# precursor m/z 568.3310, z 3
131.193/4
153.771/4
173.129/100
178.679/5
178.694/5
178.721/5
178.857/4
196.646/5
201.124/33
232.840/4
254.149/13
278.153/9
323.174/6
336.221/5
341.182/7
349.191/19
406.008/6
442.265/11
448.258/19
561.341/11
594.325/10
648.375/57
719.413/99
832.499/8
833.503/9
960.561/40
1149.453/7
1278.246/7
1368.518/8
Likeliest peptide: SLASVTAIGAIASLVAMK
Confidence: secure, 99%
Monoisotopic mass: 1701.9699 Da; Error: +0.7 ppm; Share of listed intensity explained: 80%; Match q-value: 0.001; Termini: one end was not made by the enzyme; Order not shown by the fragments: S1-L2, A3-I8, G9-A10, M17-K18
Peaks accounted for: a2 173.129 | y7 719.413 | y6 648.375 | y10 960.561 | b2 201.124 | y3 349.191 | y4 448.258 | b3-H2O 254.149 | y5 561.341 | y2 278.153 | y8 832.499 | b4-H2O 341.182

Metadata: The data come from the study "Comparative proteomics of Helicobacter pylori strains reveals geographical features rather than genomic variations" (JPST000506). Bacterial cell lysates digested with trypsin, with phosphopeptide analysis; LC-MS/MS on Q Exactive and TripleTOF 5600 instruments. Experimental condition: organism: Helicobacter pylori. Digest: trypsin.